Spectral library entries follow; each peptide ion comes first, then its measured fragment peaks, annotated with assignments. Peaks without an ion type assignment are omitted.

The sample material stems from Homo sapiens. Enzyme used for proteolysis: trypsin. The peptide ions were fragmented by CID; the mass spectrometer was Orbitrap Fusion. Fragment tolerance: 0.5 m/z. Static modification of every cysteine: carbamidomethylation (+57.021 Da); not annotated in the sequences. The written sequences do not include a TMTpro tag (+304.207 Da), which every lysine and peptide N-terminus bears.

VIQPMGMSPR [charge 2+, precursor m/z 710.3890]
1016.5; 100 (y9)
701.5; 60 (precursor-H2O²⁺)
404.2; 54 (b1)
645.5; 52 (b3)
1017.5; 51 (y9 13C)
775.3; 50 (y7)
903.4; 37 (y8)
376.3; 30 (a1)
678.4; 24 (y6)
517.4; 23 (b2)
776.3; 20 (y7 13C)
1148.6; 20 (b8)
1061.7; 11 (b7)
904.4; 11 (y8 13C)
547.2; 9 (y5)
758.3; 8 (y7-NH3)
405.3; 7 (b1 13C)
Est. probability: 99%

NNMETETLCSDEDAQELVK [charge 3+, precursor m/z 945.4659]
451.4; 100 (y1)
1143.4; 78 (b17²⁺)
1086.9; 78 (b16²⁺)
550.4; 50 (y2)
1237.6; 38 (b8)
1238.6; 34 (b8 13C)
1184.0; 29 (b18-H2O²⁺ or b18-NH3²⁺)
663.5; 25 (y3)
1023.5; 21 (b6)
452.3; 20 (y1 13C)
793.5; 19 (b4)
792.6; 18 (y4)
1024.5; 16 (b6 13C)
1077.7; 13 (b16-H2O²⁺ or y16-NH3²⁺)
551.5; 13 (y2 13C)
1235.8; 12 (y8)
1397.7; 11 (b9)
1124.6; 9 (b7)
794.5; 8 (b4 13C)
1125.6; 8 (b7 13C)
920.5; 7 (y5)
958.2; 6 (b14²⁺)
894.5; 6 (b5)
1106.7; 5 (y7)
Est. probability: 99%

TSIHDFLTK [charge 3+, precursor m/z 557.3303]
503.4; 100 (b6²⁺)
429.8; 87 (b5²⁺)
551.4; 45 (precursor-H2O³⁺)
552.4; 44 (y2)
451.3; 22 (y1)
601.5; 22 (b8-H2O²⁺)
665.4; 18 (y3)
372.3; 15 (b4²⁺)
610.6; 14 (b8²⁺)
606.3; 13 (b3)
812.5; 11 (y4)
927.6; 8 (y5)
532.9; 7 (y6²⁺)
666.4; 5 (y3 13C)
452.3; 4 (y1 13C)
553.3; 4 (y2 13C)
813.5; 4 (y4 13C)
743.4; 3 (b4)
588.3; 3 (b3-H2O)
607.3; 3 (b3 13C)
928.5; 3 (y5 13C)
Est. probability: 99%